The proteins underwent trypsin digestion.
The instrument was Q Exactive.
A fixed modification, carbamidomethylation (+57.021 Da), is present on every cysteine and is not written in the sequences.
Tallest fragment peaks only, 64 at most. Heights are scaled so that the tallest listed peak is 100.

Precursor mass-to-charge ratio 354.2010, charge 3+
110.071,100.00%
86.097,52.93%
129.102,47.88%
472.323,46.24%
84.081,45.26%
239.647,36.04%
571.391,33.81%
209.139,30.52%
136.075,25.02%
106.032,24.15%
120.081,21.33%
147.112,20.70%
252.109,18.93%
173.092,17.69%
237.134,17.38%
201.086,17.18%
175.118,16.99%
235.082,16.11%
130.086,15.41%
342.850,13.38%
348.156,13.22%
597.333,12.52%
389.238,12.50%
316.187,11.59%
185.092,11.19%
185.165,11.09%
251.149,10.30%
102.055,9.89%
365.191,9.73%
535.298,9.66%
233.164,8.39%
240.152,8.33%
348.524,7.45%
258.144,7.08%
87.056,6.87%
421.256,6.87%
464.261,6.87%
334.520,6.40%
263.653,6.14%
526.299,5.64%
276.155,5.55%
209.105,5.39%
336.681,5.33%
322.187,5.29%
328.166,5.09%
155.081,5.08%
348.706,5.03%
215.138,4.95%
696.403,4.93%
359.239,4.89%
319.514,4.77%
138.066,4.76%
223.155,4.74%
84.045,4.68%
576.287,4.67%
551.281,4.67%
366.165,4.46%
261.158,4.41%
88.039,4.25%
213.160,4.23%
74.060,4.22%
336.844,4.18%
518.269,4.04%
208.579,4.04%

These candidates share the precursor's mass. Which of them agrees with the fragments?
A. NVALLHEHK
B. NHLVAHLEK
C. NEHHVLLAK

Result: B, NHLVAHLEK.

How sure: near certain
Assignments: y1 (147.112), y1^2+ (74.060), y2 (276.155), y3 (389.238), y4 (526.299), y4^2+ (263.653), y5 (597.333), y6 (696.403), y6^2+ (348.706), y8^3+ (316.187), b2 (252.109), b3 (365.191), b4 (464.261), b5 (535.298), b6^2+ (336.681), y1-H2O (129.102), y1-NH3 (130.086), y2-H2O (258.144), b2-NH3 (235.082), b5-NH3 (518.269), b6-NH3^2+ (328.166), a1 (87.056), p-NH3^3+ (348.524), internal AHL (322.187), internal HLVA (421.256), imm. E-H2O (84.045), imm. K-NH3 (84.081), imm. L/I (86.097), imm. E (102.055), imm. H (110.071)